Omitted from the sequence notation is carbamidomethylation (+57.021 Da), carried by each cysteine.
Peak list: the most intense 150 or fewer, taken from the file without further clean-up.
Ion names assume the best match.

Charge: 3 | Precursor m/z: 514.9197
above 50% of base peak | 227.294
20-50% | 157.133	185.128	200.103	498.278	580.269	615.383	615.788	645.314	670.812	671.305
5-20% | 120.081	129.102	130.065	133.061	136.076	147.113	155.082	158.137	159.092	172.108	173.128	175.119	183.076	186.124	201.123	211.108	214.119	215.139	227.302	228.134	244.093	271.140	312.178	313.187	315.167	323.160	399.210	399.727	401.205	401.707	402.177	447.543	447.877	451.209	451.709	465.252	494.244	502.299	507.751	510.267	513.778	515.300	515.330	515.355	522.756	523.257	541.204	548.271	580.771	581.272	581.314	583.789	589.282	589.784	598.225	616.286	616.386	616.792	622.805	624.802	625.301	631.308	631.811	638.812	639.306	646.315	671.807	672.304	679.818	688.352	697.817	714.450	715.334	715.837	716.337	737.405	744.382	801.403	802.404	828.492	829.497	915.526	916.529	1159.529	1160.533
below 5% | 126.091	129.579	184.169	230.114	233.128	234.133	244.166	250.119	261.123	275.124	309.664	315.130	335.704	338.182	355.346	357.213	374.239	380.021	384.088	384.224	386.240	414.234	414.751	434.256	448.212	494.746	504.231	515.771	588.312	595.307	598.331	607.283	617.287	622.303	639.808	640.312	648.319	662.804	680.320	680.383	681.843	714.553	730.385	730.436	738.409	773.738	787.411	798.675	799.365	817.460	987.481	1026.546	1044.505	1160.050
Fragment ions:
157.133: a2
158.137: a2 M+1
159.092: imm(W)
175.119: y1
185.128: b2
244.093: AN[Deamidated]G internal
271.140: AQA internal
312.178: y2
313.187: b3
315.130: QAN[Deamidated] internal
323.160: y5^2
384.224: b4
399.210: y3
401.205: y7^2
401.707: y7^2 M+1
494.244: y8^2
494.746: y8^2 M+1
498.278: y4
522.756: y9^2
523.257: y9^2 M+1
548.271: y10-CH4SO^2
580.269: y10^2
580.771: y10^2 M+1
581.272: y10^2 M+2
581.314: y5-CH4SO
583.789: y11-CH4SO^2
615.788: y11^2
616.286: y11^2 M+1
616.792: y11^2 M+2
645.314: y5
646.315: y5 M+1
670.812: y12-H2O^2
671.305: y12-NH3^2
671.807: y12-NH3^2 M+1
672.304: y12-NH3^2 M+2
679.818: y12^2
680.320: y12^2 M+1
680.383: y6-CH4SO
715.334: y13^2
715.837: y13^2 M+1
716.337: y13^2 M+2
737.405: y7-CH4SO
738.409: y7-CH4SO M+1
744.382: y6
801.403: y7
802.404: y7 M+1
987.481: y8
1044.505: y9
1159.529: y10
1160.533: y10 M+1
Likeliest peptide: LAQAN[Deamidated]GWGVM[Oxidation]VSHR
Match probability: 99%
Modifications: deamidation on N5 and oxidation on M10
Molecular formula: C66H103N21O20S
Theoretical neutral mass: 1541.7409 Da
Mass error: -2.3 ppm
Bonds covered: 13 of 13
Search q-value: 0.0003
Organism: Homo sapiens
Precursor neutral mass: 1541.737 Da

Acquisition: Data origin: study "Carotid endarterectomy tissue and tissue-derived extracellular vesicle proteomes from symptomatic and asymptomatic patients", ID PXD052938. Source species: Homo sapiens. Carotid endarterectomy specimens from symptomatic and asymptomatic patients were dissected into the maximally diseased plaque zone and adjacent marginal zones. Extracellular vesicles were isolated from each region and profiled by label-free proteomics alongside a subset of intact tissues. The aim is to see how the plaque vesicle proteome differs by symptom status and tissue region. Cleaved with trypsin. MS2 spectra: HCD, acquired on Orbitrap Exploris 480.